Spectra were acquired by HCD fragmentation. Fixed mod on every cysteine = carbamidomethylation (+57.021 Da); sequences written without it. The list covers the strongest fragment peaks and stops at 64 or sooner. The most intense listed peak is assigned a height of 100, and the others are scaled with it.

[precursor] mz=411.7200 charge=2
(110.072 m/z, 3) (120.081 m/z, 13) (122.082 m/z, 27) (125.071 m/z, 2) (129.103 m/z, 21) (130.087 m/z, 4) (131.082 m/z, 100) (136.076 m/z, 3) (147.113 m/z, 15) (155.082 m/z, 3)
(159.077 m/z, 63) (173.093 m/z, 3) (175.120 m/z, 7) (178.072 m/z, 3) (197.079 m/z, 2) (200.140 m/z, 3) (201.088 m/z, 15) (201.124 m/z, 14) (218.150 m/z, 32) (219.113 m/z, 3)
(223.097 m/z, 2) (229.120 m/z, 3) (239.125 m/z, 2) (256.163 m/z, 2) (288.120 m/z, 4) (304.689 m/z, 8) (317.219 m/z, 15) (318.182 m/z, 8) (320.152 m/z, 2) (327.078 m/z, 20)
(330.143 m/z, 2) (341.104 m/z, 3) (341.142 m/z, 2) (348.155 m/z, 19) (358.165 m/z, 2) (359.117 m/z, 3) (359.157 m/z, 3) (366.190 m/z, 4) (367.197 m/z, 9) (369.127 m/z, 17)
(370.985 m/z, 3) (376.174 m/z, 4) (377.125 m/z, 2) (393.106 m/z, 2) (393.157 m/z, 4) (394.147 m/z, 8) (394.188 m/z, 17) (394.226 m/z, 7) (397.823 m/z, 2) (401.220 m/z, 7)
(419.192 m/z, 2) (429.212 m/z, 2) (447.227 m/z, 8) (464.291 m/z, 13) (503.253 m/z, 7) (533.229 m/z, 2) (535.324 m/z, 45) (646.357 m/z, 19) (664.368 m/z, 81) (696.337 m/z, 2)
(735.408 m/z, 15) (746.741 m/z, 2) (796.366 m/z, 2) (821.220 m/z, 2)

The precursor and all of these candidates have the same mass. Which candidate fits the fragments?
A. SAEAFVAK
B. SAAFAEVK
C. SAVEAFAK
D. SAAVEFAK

Answer: A

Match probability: 90%
Ion assignments:
147.11  y1
218.15  y2
317.22  y3
464.29  y4
535.32  y5
664.37  y6
735.41  y7
159.08  b2
288.12  b3
359.16  b4
129.10  y1-H2O
130.09  y1-NH3
200.14  y2-H2O
201.12  y2-NH3
646.36  y6-H2O
131.08  a2
173.09  internal AE-CO
201.09  internal AE
219.11  internal AF
318.18  internal AFV
330.14  internal EAF-H2O
348.16  internal EAF
419.19  internal AEAF
447.23  internal EAFV
120.08  F immonium